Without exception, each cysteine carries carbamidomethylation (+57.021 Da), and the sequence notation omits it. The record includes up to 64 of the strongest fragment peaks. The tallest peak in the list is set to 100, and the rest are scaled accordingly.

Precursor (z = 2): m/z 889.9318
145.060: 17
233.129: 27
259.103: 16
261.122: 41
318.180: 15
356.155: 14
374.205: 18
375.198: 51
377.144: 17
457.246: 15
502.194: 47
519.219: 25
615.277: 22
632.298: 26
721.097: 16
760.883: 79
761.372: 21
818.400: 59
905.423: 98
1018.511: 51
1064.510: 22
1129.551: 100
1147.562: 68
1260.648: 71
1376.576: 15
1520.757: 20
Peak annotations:
y3 375.198
y7 818.400
y8 905.423
y9 1018.511
y10 1147.562
y11 1260.648
y13 1520.757
y13²⁺ 760.883
b2 145.060
b3 259.103
b4 356.155
b5 519.219
b6 632.298
y10-H2O 1129.551
b5-NH3 502.194
b6-NH3 615.277
internal PY-CO 233.129
internal PY 261.122
internal PYI 374.205
Possible identities: {"SGNPYIT[+27.9949]LSSQDINNK": 0.90}
PTMs: formylation on T7
Formula: C75H119N21O29
Precursor mass error: +0.4 ppm
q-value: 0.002
Protein match: Alpha-actinin-3 (Actn3, O88990)
Protein's organism: Mus musculus
Precursor neutral mass: 1777.849 Da

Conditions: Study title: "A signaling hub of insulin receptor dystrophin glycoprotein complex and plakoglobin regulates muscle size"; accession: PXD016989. Sampled organism(s): Mus musculus. The sample: extract: anion exchange (Resource Q) protein complex fraction, SDS-PAGE lane in-gel digest. Proteolysis: trypsin. Mass spectrometer: Q Exactive. Fragmentation method: HCD.